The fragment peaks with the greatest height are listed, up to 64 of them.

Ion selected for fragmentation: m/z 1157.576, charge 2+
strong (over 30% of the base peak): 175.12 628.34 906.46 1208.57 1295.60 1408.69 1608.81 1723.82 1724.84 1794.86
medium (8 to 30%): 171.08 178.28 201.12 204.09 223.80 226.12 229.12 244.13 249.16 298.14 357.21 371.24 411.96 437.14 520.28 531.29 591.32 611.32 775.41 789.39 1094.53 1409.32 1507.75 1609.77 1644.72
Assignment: KDLYAN[+0.9840]TVLSGGSTMFPGIADR [95%]
Mods: deamidation on N6
Explained intensity: 77%
Neutral mass: 2313.137 Da
Residues whose order the peaks leave open: K1-D2, S13-T14, G18-D21
Explained peaks: y13+ at 1295.60 | b14+ at 1408.69 | y6+ at 628.34 | y1+ at 175.12 | y12+ at 1208.57 | b8+ at 906.46 | y16+ at 1608.81 | y18+ at 1794.86 | y17+ at 1723.82 | y7+ at 775.41 | b3+ at 357.21 | b2+ at 244.13 | y15+ at 1507.75 | y6-NH3+ at 611.32 | b2-H2O+ at 226.12 | b5+ at 591.32 | b4+ at 520.28 | int(TV) at 201.12 | y5+ at 531.29 | y10+ at 1094.53 | b7-H2O+ at 789.39 | int(DL) at 229.12

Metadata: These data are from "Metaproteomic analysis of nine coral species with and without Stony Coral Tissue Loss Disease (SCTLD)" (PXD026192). Sample conditions: organism: Pseudodiploria clivosa; material: coral nubbin (tissue with skeleton). enzyme=trypsin. MS/MS acquired on Orbitrap Fusion Lumos.